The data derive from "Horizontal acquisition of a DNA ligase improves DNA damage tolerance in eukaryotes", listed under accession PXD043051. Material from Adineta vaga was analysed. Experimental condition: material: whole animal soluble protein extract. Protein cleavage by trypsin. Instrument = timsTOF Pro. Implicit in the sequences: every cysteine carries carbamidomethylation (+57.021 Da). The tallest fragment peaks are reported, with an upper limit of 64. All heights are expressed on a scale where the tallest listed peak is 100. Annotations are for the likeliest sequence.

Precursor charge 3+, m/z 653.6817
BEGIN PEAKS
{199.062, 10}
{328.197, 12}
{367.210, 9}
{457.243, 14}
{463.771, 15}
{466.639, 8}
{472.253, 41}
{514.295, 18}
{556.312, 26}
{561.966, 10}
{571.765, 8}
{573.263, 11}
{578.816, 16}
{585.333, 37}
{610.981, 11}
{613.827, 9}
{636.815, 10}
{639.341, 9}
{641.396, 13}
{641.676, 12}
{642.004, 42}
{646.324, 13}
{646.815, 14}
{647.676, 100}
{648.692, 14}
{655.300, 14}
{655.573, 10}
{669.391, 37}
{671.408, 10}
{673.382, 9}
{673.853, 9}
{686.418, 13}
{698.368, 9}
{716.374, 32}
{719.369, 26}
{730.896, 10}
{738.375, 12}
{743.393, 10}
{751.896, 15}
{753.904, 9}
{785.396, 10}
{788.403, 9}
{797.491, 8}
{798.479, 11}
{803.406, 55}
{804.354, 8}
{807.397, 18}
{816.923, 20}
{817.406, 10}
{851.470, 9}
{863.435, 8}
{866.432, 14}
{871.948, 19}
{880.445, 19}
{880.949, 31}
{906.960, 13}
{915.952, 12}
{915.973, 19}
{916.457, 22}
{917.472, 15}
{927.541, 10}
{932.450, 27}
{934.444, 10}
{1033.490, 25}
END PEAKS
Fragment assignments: {"b3": 328.20, "y3-H2O": 367.21, "b4": 457.24, "b8 2+": 463.77, "y4": 472.25, "b9 2+": 514.30, "b5": 556.31, "y10-NH3 2+": 573.26, "b10 2+": 578.82, "y5": 585.33, "y16 3+": 610.98, "b11-NH3 2+": 613.83, "y11-H2O 2+": 636.82, "a6": 641.40, "prec-H2O 3+": 647.68, "b6": 669.39, "y6-H2O": 698.37, "y6": 716.37, "y13-NH3 2+": 743.39, "y13 2+": 751.90, "y7-H2O": 785.40, "b7": 797.49, "y7": 803.41, "y15-NH3 2+": 871.95, "y15 2+": 880.45, "y15 2+ isotope": 880.95, "b16 2+": 906.96, "y16 2+": 915.97, "y8": 932.45, "y9": 1033.49}
Likeliest peptide: KAQEVLKETESMISHTK
Confidence in the match: almost certain, 99%
Modified residues: none
Matched intensity: 60%
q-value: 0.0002
Precursor neutral mass: 1958.023 Da